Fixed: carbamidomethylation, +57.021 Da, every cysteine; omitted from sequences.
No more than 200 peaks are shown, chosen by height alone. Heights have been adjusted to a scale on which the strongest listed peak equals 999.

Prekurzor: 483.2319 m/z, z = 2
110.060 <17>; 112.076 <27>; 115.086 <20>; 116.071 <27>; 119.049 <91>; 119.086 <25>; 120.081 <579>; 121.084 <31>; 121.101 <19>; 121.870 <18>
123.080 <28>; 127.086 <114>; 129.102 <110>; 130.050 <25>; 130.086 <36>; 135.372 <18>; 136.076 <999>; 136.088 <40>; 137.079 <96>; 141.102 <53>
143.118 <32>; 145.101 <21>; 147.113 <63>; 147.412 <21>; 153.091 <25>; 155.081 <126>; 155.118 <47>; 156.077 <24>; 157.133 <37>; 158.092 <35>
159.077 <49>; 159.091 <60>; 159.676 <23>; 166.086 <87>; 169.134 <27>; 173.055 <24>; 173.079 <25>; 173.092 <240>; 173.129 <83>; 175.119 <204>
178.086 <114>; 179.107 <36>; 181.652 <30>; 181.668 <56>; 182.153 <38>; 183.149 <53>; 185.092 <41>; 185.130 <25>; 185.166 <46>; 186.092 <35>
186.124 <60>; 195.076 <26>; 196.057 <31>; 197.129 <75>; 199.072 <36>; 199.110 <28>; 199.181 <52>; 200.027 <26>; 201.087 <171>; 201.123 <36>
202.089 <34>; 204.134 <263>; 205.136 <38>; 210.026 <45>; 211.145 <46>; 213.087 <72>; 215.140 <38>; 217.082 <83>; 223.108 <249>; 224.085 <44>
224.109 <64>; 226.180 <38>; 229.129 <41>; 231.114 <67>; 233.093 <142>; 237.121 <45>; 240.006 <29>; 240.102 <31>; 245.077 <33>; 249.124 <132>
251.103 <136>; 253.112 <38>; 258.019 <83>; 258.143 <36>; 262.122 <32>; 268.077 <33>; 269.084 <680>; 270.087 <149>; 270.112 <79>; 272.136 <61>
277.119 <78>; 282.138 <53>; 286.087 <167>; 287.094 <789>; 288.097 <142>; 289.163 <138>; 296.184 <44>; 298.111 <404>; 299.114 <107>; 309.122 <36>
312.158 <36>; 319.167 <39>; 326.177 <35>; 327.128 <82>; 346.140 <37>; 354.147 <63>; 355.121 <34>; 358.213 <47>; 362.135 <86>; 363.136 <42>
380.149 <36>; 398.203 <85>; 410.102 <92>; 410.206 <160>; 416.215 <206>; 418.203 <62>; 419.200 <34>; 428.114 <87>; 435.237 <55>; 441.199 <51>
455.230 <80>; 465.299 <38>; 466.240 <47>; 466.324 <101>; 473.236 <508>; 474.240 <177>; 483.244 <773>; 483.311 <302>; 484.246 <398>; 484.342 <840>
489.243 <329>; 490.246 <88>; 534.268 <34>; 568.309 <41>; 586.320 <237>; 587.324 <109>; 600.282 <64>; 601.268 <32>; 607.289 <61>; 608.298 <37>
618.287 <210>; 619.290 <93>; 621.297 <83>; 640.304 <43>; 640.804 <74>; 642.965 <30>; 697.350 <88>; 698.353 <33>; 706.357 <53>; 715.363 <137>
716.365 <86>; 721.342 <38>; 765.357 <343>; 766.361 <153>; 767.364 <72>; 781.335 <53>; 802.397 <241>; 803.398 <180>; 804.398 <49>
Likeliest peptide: YSELGPDGK, probability 0.99
Modifications: none
Chemical formula: C42H64N10O16
Theoretical neutral mass: 964.4502 Da
Precursor mass error: -1.0 ppm
Matched intensity: 28%
Cleavages seen: 7 of 8
Ions assigned:
129.10 → y1-H2O
130.09 → y1-NH3
136.08 → imm(Y)
137.08 → imm(Y) 13C
147.11 → y1
186.12 → y2-H2O
204.13 → y2
205.14 → y2 13C
223.11 → a2
224.11 → a2 13C
233.09 → b2-H2O
237.12 → y5 2+
251.10 → b2
327.13 → GPDG internal
362.14 → b3-H2O
363.14 → b3-H2O 13C
380.15 → b3
398.20 → y4-H2O
416.22 → y4
455.23 → y5-H2O
473.24 → y5
474.24 → y5 13C
568.31 → y6-H2O
586.32 → y6
587.32 → y6 13C
697.35 → y7-H2O
698.35 → y7-H2O 13C
715.36 → y7
716.37 → y7 13C
802.40 → y8
803.40 → y8 13C
804.40 → y8 13C2

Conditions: The sample is from Mycobacterium tuberculosis H37Rv. Proteins were cut into peptides with trypsin. The mass spectrometer was Orbitrap Eclipse.